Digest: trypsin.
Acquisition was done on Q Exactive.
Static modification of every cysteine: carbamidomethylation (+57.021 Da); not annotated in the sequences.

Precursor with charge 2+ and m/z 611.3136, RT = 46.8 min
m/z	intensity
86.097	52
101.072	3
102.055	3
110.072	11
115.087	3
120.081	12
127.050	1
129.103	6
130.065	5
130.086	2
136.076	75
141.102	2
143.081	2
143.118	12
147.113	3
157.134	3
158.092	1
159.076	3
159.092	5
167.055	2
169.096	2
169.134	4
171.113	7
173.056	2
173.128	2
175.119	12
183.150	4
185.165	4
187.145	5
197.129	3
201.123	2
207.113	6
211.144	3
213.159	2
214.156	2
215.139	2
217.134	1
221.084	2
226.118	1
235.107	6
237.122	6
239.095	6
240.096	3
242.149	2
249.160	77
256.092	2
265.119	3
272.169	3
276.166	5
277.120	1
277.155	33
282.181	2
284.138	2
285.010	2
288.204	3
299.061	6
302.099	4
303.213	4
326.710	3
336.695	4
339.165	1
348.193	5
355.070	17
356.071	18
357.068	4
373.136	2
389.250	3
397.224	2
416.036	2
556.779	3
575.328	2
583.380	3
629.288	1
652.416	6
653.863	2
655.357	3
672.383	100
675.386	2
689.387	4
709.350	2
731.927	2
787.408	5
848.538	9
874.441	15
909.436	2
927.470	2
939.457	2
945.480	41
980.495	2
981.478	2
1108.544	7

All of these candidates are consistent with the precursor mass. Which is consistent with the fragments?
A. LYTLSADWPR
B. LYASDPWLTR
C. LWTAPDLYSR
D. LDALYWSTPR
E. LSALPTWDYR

Option B. Matched ions (b and y): 5 for A, 12 for B, 2 for C, 3 for D and 3 for E.

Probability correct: 90%
Marked peaks: 86.097 imm(L/I) | 136.076 imm(Y) | 158.092 y1-NH3 | 159.076 int. AS | 159.092 imm(W) | 175.119 y1 | 187.145 int. LT-CO | 197.129 int. LT-H2O | 207.113 int. YA-CO | 215.139 int. LT | 235.107 int. YA | 249.160 a2 | 276.166 y2 | 277.155 b2 | 284.138 int. PW | 336.695 y5²⁺ | 348.193 b3 | 389.250 y3 | 397.224 int. PWL | 575.328 y4 | 629.288 b6-H2O | 655.357 y5-NH3 | 672.383 y5 | 787.408 y6 | 874.441 y7 | 927.470 y8-H2O | 945.480 y8 | 1108.544 y9